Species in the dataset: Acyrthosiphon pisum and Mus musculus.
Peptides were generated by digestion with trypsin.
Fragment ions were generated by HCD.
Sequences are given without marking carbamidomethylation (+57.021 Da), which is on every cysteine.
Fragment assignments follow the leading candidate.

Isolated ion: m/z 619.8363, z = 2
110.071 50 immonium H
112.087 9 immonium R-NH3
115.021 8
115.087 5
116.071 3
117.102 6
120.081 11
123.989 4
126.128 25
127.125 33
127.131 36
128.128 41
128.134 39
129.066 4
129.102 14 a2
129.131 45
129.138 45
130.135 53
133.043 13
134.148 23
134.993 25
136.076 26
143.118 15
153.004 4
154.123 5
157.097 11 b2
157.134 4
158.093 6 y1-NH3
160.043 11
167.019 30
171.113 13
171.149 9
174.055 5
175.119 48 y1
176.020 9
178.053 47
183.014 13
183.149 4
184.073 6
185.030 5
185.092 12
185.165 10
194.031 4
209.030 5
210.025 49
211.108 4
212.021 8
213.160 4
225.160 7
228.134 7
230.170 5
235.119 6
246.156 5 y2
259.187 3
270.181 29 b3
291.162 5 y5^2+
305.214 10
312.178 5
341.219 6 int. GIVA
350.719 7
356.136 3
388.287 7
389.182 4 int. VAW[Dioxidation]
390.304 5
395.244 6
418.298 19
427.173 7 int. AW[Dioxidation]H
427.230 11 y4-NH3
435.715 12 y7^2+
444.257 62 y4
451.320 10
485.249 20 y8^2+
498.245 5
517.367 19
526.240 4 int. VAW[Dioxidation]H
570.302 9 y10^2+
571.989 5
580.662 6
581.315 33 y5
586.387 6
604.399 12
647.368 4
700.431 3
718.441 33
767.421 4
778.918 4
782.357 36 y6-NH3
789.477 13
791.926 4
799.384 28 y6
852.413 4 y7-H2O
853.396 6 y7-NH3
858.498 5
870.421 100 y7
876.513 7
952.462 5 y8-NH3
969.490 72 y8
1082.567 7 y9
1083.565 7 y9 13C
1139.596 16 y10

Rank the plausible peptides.
VGIVAW[Dioxidation]HPTAR 0.90

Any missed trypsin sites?
None were missed.